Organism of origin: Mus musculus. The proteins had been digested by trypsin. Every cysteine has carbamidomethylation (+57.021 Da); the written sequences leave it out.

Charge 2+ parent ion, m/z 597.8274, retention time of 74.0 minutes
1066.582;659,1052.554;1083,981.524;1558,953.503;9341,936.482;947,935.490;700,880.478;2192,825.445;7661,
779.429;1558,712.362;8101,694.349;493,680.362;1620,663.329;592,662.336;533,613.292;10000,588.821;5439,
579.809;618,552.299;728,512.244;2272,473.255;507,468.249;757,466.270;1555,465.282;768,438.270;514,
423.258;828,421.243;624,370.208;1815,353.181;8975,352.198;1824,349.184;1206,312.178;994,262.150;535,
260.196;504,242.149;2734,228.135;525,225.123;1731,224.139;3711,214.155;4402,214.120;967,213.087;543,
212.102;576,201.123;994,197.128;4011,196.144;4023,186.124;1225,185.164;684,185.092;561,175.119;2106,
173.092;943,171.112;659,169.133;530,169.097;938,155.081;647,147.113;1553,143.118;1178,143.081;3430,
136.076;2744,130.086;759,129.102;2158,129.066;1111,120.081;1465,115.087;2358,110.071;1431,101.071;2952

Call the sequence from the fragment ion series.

The precursor m/z of 597.8274 at charge 2+ translates to a neutral mass of 1193.640 Da.

y ladder as read from the C-terminus, with water plus a proton (19.018) as the base:
y1 175.119: +156.101 = R
y2 262.150: +87.031 = S
y3 349.184: +87.034 = S
y4 512.244: +163.060 = Y
y5 613.292: +101.048 = T
y6 712.362: +99.070 = V
y7 825.445: +113.083 = L/I
y8 953.503: +128.058 = Q
y9 1066.582: +113.079 = L/I
MH+ exceeds the last y ion by 128.07, corresponding to Q

Take a proton (1.007) as the start and read the b series from the N-terminus:
b2 242.149: +241.142 = a gap, perhaps L/I + Q
b3 370.208: +128.059 = Q

The peptide in the match is QLQLVTYSSR, at 1193.640 Da by calculation. The mass differences alone cannot distinguish L from I.

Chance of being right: 99%
Interpreted peaks: y1 = 175.119, y2 = 262.150, y3 = 349.184, y4 = 512.244, y5 = 613.292, y6 = 712.362, y7 = 825.445, y8 = 953.503, y9 = 1066.582, b2 = 242.149, b3 = 370.208, y6-H2O = 694.349, y8-H2O = 935.490, y8-NH3 = 936.482, y8-H2O++ = 468.249, b2-H2O = 224.139, b2-NH3 = 225.123, b3-H2O = 352.198, b3-NH3 = 353.181, b4-H2O = 465.282, a1 = 101.071, a2 = 214.155, p-H2O++ = 588.821, int(VT) = 201.123, immonium Y = 136.076